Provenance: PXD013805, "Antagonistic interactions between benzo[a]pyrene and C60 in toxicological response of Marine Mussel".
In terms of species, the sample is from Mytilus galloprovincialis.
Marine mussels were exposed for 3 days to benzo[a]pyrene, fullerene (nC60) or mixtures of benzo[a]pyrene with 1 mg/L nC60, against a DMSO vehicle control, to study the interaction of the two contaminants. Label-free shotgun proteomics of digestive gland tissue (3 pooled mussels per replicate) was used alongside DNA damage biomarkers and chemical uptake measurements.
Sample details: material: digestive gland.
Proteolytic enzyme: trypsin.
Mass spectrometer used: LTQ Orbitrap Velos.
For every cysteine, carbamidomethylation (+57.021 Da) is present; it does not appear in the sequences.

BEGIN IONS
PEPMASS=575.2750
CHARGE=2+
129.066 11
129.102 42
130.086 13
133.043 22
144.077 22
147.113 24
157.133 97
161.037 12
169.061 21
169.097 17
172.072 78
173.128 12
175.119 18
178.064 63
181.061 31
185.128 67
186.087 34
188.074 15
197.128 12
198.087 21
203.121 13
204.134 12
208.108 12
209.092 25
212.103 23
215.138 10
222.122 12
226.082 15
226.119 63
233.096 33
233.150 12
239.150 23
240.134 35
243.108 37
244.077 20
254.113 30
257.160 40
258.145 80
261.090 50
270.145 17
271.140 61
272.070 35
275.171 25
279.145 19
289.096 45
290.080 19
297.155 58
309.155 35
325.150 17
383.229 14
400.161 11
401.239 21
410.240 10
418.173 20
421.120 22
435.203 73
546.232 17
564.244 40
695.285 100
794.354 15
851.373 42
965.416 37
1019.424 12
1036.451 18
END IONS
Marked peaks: 147.11 -> y1 | 275.17 -> y2 | 435.20 -> y3 | 564.24 -> y4 | 695.29 -> y5 | 794.35 -> y6 | 851.37 -> y7 | 965.42 -> y8 | 1036.45 -> y9 | 185.13 -> b2 | 129.10 -> y1-18 | 130.09 -> y1-17 | 257.16 -> y2-18 | 258.15 -> y2-17 | 418.17 -> y3-17 | 546.23 -> y4-18 | 1019.42 -> y9-17 | 157.13 -> a2 | 243.11 -> internal ANG | 271.14 -> internal NGV | 421.12 -> internal MEC | 133.04 -> imm C(cam)
Ranked matches:
* LANGVMECQK: 99%
Molecular formula: C46H80N14O16S2
Matched intensity: 46%
Cleavages seen: 9 of 9
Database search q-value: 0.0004
Taxon: Mytilus galloprovincialis